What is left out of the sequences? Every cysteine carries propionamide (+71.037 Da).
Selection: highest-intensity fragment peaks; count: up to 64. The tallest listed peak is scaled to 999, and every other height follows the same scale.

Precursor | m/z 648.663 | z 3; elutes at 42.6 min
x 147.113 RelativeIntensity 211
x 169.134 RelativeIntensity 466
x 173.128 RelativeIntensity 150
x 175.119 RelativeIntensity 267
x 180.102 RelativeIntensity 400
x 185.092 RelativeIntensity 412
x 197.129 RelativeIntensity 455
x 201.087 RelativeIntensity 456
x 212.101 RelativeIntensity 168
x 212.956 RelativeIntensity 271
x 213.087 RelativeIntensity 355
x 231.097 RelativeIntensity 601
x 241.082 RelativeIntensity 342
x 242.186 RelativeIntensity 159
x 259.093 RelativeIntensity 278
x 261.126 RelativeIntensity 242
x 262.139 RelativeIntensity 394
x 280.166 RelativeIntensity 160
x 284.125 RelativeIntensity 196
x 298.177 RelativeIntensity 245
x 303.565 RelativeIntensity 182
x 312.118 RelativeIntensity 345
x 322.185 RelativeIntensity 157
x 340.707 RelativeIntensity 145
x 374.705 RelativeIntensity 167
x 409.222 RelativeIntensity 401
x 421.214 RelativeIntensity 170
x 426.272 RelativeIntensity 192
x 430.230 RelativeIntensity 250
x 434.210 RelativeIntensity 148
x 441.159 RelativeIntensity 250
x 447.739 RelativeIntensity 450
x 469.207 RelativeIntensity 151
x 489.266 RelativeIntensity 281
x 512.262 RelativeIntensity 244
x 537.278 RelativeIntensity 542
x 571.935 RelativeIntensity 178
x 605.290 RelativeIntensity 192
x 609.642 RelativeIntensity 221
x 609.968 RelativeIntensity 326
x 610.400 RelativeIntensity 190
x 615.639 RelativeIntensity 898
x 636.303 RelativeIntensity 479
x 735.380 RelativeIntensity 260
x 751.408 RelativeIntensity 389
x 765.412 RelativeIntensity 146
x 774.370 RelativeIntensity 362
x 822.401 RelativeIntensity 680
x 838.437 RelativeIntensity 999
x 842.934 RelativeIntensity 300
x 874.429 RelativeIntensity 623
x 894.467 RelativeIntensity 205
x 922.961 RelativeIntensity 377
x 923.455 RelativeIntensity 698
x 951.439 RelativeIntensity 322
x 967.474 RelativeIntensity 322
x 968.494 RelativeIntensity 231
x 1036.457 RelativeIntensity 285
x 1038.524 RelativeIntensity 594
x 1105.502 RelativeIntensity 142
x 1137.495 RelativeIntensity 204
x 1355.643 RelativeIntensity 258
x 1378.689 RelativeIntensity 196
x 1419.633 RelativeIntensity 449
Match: VPSIKPNAGEESVM(ox)NLDK (0.99)
Mods: oxidation on M14
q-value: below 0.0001
Observed mass: 1942.967 Da
Order taken from the database: S3-I4, P6-A8, G9-E10, N15-L16
What each peak is:
147.113  y1
169.134  a2
197.129  b2
262.139  y2
280.166  int PSI-18
298.177  int PSI
426.272  int PSIK
469.207  int PNAGE
489.266  y4
615.639  y17^3
636.303  y5
735.380  y6
774.370  y14^2
822.401  y7
874.429  y16^2
922.961  y17^2
923.455  y17^2 13C
951.439  y8
1137.495  y10
1355.643  y13-64
1419.633  y13
Looks chimeric with: EEAESTLQSFR (2+), giving y1 175.119, b2 259.093, y2 322.185, y3 409.222, y4 537.278, y6 751.408, y7 838.437, y9 1038.524

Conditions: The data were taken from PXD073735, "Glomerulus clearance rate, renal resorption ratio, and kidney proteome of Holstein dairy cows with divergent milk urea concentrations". Sample source (organism): Bos taurus. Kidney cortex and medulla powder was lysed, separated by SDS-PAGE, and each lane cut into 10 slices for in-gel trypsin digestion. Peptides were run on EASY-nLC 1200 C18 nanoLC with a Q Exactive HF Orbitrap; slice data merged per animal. Recorded for this sample: strain: German Holstein; material: kidney cortex and medulla; medium: total mixed ration, 15% crude protein. Digestion protease: trypsin. The data come from Q Exactive HF.